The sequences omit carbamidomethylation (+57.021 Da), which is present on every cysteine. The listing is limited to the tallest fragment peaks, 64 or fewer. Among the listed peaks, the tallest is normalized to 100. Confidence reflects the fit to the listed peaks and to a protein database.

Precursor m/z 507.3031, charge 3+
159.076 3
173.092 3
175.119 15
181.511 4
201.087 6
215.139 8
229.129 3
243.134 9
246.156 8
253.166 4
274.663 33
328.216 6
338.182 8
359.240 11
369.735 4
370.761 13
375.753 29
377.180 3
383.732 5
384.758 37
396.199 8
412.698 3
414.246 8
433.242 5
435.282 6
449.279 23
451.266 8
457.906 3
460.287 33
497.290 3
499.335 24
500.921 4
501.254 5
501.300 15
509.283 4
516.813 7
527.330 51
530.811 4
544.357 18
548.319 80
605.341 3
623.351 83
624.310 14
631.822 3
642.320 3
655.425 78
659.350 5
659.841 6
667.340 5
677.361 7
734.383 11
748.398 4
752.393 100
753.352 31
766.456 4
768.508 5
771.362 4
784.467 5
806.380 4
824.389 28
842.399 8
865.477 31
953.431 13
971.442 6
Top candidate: LRGSIKIEYTLAR (0.99)
Mods: none
Elemental formula: C68H118N20O19
Monoisotopic mass: 1518.8882 Da
Mass error: -0.5 ppm
Share of listed intensity explained: 62%
Bonds covered: 9 of 12
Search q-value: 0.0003
Precursor neutral mass: 1518.887 Da
Order not shown by the fragments: L1-S4
Matched peaks: 175.12 -> y1 | 215.14 -> internal-TL | 229.13 -> y2-NH3 | 243.13 -> internal-IE | 246.16 -> y2 | 253.17 -> b2-NH3 | 328.22 -> b6++ | 359.24 -> y3 | 375.75 -> b7-H2O++ | 384.76 -> b7++ | 414.25 -> b4 | 433.24 -> y7++ | 449.28 -> b8++ | 460.29 -> y4 | 497.29 -> y8++ | 499.34 -> a5 | 501.30 -> precursor-H2O+++ | 527.33 -> b5 | 530.81 -> b9++ | 605.34 -> y5-H2O | 623.35 -> y5 | 655.43 -> b6 | 734.38 -> y6-H2O | 752.39 -> y6 | 768.51 -> b7 | 865.48 -> y7

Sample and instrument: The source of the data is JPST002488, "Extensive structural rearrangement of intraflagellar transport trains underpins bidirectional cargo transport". The origin of the sample is Chlamydomonas reinhardtii. Protease for the digest: trypsin. Spectra were acquired on Orbitrap Eclipse.